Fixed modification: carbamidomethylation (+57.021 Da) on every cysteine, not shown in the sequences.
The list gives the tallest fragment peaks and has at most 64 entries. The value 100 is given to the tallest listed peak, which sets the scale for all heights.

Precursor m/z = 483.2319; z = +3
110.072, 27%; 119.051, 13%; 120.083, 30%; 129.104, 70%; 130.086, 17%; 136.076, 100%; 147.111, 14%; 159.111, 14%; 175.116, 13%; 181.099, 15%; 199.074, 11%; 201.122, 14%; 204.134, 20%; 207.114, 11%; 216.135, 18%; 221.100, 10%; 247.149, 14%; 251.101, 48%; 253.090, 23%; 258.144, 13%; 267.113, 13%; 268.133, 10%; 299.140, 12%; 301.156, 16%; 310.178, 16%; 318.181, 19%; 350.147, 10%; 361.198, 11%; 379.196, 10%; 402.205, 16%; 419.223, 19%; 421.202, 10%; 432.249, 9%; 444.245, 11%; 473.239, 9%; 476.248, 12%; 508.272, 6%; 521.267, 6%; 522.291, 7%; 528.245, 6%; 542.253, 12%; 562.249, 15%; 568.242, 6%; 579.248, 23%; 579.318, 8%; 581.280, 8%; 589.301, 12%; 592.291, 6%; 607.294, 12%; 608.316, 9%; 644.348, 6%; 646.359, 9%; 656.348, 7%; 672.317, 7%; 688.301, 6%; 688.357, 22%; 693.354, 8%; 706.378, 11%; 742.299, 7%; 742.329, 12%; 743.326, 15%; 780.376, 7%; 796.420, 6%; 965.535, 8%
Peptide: KESVYVYCTNGK
ID confidence: very high
Modifications: only the fixed ones
Calculated mass: 1446.6813 Da
Precursor error: -5.1 ppm
Protein match: Beta-defensin 36 (Defb36, Q8K3U4)
Position in protein: 39-50
Protein's organism: Mus musculus
Neutral mass: 1446.674 Da
Annotated peaks:
ion	m/z
y1+	147.111
y2+	204.134
y3+	318.181
y4+	419.223
y5+	579.248
y6+	742.329
y7++	421.202
b2+	258.144
b4+	444.245
b6+	706.378
y1-H2O+	129.104
y1-NH3+	130.086
y3-NH3+	301.156
y4-NH3+	402.205
b5-H2O+	589.301
b6-H2O+	688.357
Imm-Y	136.076

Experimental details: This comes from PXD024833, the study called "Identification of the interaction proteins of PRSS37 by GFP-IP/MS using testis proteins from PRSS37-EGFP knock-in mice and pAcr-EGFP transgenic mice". Species: Mus musculus. Sample details: material: testis; genotype: pAcr-EGFP transgenic; extract: anti-GFP immunoprecipitation. The protease used was trypsin. Note that the instrument was TripleTOF 5600.